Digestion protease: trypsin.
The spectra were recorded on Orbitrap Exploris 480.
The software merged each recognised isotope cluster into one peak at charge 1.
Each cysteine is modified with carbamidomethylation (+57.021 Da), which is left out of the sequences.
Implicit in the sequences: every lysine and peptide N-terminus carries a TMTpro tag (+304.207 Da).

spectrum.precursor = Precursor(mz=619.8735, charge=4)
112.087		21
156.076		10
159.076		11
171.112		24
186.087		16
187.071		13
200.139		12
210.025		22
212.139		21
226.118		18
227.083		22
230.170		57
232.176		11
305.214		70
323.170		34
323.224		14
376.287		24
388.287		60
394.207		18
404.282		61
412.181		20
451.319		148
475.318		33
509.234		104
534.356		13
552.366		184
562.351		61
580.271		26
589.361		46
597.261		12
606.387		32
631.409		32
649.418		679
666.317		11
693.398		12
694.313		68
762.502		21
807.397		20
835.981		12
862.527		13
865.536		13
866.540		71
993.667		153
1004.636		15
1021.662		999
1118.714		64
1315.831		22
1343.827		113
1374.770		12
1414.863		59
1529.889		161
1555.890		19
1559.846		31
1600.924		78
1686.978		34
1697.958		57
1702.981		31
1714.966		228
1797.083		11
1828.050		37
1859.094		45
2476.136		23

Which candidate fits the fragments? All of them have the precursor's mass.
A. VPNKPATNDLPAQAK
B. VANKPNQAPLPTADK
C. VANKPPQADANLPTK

C

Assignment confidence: 0.99
Marked peaks: b4 (1021.66) | y3 (649.42) | b11 (1714.97) | y2 (552.37) | b9 (1529.89) | a4 (993.67) | y1 (451.32) | b7 (1343.83) | int PPQAD (509.23) | b10 (1600.92) | tag ion (305.21) | b5 (1118.71) | b1 (404.28) | b8 (1414.86) | b3 (589.36) | b12 (1828.05) | int PPQ (323.17) | a11 (1686.98) | b2 (475.32) | y3-H2O (631.41) | int PPQADA (580.27) | a1 (376.29) | a7 (1315.83) | y4 (762.50) | int PQAD (412.18) | int PQ (226.12) | int PPQA (394.21) | int AN (186.09) | b4-NH3 (1004.64) | y2-H2O (534.36) | int AD (187.07) | int PQADAN (597.26) | int AD-CO (159.08)